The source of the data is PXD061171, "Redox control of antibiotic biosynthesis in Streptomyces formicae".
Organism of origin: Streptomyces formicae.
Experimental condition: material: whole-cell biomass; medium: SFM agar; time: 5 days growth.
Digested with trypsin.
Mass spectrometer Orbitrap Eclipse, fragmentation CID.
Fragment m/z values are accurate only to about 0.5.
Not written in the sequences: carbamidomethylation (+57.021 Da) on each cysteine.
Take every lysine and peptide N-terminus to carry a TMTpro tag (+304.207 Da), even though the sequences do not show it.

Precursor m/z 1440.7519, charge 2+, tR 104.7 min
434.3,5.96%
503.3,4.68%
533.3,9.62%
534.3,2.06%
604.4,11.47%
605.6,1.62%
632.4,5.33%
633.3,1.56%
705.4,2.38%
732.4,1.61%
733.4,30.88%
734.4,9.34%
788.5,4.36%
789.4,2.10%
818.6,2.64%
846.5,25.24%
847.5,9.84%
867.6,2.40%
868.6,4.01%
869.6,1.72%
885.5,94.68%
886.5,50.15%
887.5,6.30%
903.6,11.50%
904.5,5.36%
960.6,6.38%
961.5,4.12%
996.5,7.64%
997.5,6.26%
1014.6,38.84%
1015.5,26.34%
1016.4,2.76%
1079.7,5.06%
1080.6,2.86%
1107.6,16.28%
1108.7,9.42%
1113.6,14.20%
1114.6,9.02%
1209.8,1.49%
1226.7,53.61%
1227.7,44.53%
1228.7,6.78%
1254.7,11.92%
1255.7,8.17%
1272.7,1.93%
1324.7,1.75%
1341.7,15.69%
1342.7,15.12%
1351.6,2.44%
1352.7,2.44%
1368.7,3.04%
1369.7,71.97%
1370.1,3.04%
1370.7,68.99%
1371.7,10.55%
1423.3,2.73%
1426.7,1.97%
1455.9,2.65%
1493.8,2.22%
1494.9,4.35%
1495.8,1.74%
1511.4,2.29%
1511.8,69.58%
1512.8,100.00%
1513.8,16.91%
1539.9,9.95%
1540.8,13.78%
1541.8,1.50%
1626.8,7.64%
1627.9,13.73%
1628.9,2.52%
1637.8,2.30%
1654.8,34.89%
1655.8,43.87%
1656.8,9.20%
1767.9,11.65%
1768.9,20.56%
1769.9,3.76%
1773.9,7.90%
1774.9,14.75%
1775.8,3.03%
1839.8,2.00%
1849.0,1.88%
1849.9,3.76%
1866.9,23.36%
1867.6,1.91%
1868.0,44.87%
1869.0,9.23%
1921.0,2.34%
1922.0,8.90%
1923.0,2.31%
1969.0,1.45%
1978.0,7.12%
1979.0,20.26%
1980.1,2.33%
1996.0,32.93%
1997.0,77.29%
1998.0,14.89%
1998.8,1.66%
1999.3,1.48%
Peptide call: EVAEIGGFFDGLDLVEPGVEQVTR [99%]
PTMs: only the fixed ones; Formula: C123[13C]7H203N29[15N]2O42; Theoretical neutral mass: 2879.4877 Da; Mass error: +0.5 ppm; Share of listed intensity explained: 65%; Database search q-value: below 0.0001; Source protein: S-adenosyl methyltransferase (KY5_6583c, A0A291QIR1); Protein positions: 237-260; Organism: Streptomyces formicae
Ion assignments: 434.3 b1; 503.3 y4; 533.3 b2; 534.3 b2 isotope; 604.4 b3; 632.4 y5; 633.3 y5 isotope; 705.4 a4; 733.4 b4; 734.4 b4 isotope; 788.5 y7; 789.4 y7 isotope; 818.6 a5; 846.5 b5; 847.5 b5 isotope; 867.6 y8-H2O; 868.6 y8-NH3; 869.6 y8-NH3 isotope; 885.5 y8; 886.5 y8 isotope; 903.6 b6; 904.5 b6 isotope; 960.6 b7; 961.5 b7 isotope; 996.5 y9-H2O; 1014.6 y9; 1015.5 y9 isotope; 1079.7 a8; 1107.6 b8; 1108.7 b8 isotope; 1113.6 y10; 1114.6 y10 isotope; 1226.7 y11; 1227.7 y11 isotope; 1254.7 b9; 1255.7 b9 isotope; 1324.7 y12-NH3; 1341.7 y12; 1342.7 y12 isotope; 1351.6 b10-H2O; 1352.7 b10-NH3; 1369.7 b10; 1426.7 b11; 1493.8 y14-H2O; 1494.9 y14-NH3; 1495.8 y14-NH3 isotope; 1511.8 y14; 1539.9 b12; 1637.8 b13-NH3; 1654.8 b13; 1655.8 b13 isotope; 1767.9 b14; 1773.9 y16; 1849.0 b15-H2O; 1866.9 b15; 1921.0 y17; 1979.0 b16-NH3; 1980.1 b16-NH3 isotope; 1996.0 b16